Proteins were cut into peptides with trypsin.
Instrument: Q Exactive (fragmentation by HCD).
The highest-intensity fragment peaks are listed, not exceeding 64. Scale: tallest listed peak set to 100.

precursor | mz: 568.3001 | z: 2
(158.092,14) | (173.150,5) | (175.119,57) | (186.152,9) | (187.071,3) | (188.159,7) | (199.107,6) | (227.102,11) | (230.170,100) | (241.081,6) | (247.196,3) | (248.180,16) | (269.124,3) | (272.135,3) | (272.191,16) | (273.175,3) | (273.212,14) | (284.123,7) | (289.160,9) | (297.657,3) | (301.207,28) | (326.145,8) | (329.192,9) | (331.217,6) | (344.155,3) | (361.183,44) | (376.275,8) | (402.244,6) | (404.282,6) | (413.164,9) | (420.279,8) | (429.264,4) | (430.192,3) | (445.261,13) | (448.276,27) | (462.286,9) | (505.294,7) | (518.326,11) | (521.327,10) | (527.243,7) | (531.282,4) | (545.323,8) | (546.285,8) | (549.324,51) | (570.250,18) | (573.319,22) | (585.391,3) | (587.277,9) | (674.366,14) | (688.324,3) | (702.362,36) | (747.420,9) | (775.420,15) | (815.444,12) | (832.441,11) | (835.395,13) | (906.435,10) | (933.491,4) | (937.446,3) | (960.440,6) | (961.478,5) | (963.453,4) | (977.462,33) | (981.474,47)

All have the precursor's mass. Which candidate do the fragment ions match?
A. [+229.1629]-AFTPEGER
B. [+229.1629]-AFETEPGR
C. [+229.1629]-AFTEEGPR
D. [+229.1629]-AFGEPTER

Select A ([+229.1629]-AFTPEGER). The b and y ion matches total 11 for A, 7 for B, 9 for C and 8 for D.

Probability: 0.99
Labelled peaks: 175.119 (y1 +R) | 361.183 (y3 +GE) | 587.277 (y5 +PE) | 688.324 (y6 +T) | 835.395 (y7 +F) | 301.207 (b1 +[+229.1629]-A) | 448.276 (b2 +F) | 549.324 (b3 +T) | 775.420 (b5 +PE) | 832.441 (b6 +G) | 961.478 (b7 +E) | 158.092 (y1-NH3) | 344.155 (y3-NH3) | 570.250 (y5-NH3) | 273.212 (a1) | 420.279 (a2) | 521.327 (a3) | 747.420 (a5) | 933.491 (a7) | 284.123 (int PEG) | 413.164 (int PEGE) | 230.170 (cleaved tag)